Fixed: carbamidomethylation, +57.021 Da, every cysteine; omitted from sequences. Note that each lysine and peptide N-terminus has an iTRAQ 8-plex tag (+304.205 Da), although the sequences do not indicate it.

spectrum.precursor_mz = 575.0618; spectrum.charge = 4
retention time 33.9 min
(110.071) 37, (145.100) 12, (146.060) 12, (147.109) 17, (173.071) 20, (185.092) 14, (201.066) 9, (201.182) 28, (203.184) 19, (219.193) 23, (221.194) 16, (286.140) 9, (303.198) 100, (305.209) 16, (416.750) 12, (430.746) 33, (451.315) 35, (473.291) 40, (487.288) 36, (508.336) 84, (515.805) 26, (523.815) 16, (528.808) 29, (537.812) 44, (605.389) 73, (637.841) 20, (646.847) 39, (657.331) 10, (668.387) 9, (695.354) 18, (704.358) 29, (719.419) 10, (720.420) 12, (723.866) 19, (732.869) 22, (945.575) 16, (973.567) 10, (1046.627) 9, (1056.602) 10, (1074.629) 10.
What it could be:
- NRPTSITW(+31.99)DGLDPGK	high
Modified residues: dioxidation on W8; Chemical formula: C86[13C]14H161N27[15N]2O32; Error: -4.0 ppm; Intensity explained: 65%; Precursor neutral mass: 2296.218 Da; Residues the ladder does not order: N1-S5
Annotation:
(110.071) 37 "n/a", (145.100) 12 "n/a", (146.060) 12 "n/a", (147.109) 17 "n/a", (173.071) 20 "n/a", (185.092) 14 "n/a", (201.066) 9 "n/a", (201.182) 28 "n/a", (203.184) 19 "n/a", (219.193) 23 "n/a", (221.194) 16 "n/a", (286.140) 9 "PTS internal", (303.198) 100 "y3++", (305.209) 16 "intact tag", (416.750) 12 "n/a", (430.746) 33 "b5++", (451.315) 35 "y1", (473.291) 40 "n/a", (487.288) 36 "b6++", (508.336) 84 "y2", (515.805) 26 "n/a", (523.815) 16 "n/a", (528.808) 29 "b7-H2O++", (537.812) 44 "b7++", (605.389) 73 "y3", (637.841) 20 "b8-H2O++", (646.847) 39 "b8++", (657.331) 10 "n/a", (668.387) 9 "n/a", (695.354) 18 "b9-H2O++", (704.358) 29 "b9++", (719.419) 10 "n/a", (720.420) 12 "y4", (723.866) 19 "b10-H2O++", (732.869) 22 "b10++", (945.575) 16 "a6", (973.567) 10 "b6", (1046.627) 9 "n/a", (1056.602) 10 "b7-H2O", (1074.629) 10 "n/a".

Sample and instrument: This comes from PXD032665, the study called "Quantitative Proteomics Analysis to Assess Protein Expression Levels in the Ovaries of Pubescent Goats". Biological source: Capra hircus. Sample details: strain: Anhui white goat; material: ovary; itraq mix: prepubertal and pubertal ovaries. Digestion: trypsin. Measured on Q Exactive HF.